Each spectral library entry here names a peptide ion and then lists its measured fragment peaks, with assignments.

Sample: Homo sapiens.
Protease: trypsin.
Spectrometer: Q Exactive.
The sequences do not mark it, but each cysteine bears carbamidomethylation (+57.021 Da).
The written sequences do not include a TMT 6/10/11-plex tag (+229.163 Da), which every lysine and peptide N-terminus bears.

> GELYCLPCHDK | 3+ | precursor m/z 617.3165
110.071: 290 imm H
115.087: 84
116.017: 42
133.043: 444 imm C(cam)
136.075: 467 imm Y
173.149: 33
175.119: 34
176.160: 27
178.249: 220
216.065: 24
230.096: 117 int(PC-CO)
230.158: 30
230.170: 536 intact tag
246.127: 40
253.093: 78 int(HD)
255.145: 47
258.091: 77 int(PC)
272.172: 31
273.213: 25
287.192: 49 b(1)
298.097: 50 int(CH)
301.208: 64
346.694: 27
375.274: 25
376.276: 809 y(1)
381.206: 32
388.238: 94 a(2)
395.148: 33 int(PCH)
413.125: 39 int(CHD)
415.232: 36
416.234: 484 b(2)
447.312: 55
472.288: 74
473.253: 35
491.303: 522 y(2)
501.323: 156 a(3)
504.335: 75
510.178: 41 int(PCHD)
511.305: 28 b(3)-H2O
528.319: 39
529.318: 999 b(3)
628.361: 572 y(3)
657.377: 29
664.386: 237 a(4)
692.381: 916 b(4)
707.368: 64
709.408: 65
728.318: 25
760.390: 68
761.400: 486
771.369: 25 y(4)-NH3
788.392: 364 y(4)
808.425: 33
824.417: 430 a(5)
851.408: 37
852.412: 559 b(5)
874.482: 68
885.445: 506 y(5)
937.502: 79 a(6)
965.499: 85 b(6)
1069.072: 24
1075.552: 63
1194.581: 32
1233.677: 179
Probability: 99%

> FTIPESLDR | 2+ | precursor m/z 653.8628
112.077: 90
133.314: 88
138.908: 101
175.118: 999 y(1)
214.825: 102
227.103: 112 int(PE)
230.171: 794 intact tag
291.291: 115
314.137: 90 int(PES)
323.476: 92
377.239: 181 b(1)
478.286: 513 b(2)
490.258: 133 y(4)
546.870: 111
591.370: 489 b(3)
716.357: 207 y(6)
817.462: 104 b(5)
930.487: 167 y(8)
Probability: 99%